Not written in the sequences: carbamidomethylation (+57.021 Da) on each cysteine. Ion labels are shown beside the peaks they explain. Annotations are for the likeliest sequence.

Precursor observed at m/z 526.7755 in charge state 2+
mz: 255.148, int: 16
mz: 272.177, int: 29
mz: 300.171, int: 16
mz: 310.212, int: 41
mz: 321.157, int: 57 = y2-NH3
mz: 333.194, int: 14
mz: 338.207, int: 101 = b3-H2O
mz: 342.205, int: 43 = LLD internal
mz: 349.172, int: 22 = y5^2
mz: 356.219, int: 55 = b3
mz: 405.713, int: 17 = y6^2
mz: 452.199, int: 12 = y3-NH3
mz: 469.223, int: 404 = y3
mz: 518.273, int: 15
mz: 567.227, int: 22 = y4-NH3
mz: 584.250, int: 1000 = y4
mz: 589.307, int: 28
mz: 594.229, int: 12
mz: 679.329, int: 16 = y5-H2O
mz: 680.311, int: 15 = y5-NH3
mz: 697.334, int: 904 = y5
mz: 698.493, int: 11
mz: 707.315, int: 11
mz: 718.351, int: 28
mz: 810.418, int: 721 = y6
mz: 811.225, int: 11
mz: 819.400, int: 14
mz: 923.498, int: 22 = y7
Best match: ELLLDMYR
Match probability: 99%
Chemical formula: C47H77N11O14S
Error: -0.7 ppm
Protein: Pyruvate dehydrogenase E1 component subunit alpha (pdhA, Q1D8Y8)
Protein's organism: Myxococcus xanthus
Order not shown by the fragments: M6-R8

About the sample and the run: Organism of origin: Myxococcus xanthus DK 1622. Experimental condition: strain: DK1622 background; material: cells. For digestion, trypsin was used. Fragmentation was carried out by HCD, with Orbitrap Exploris 480 as the instrument.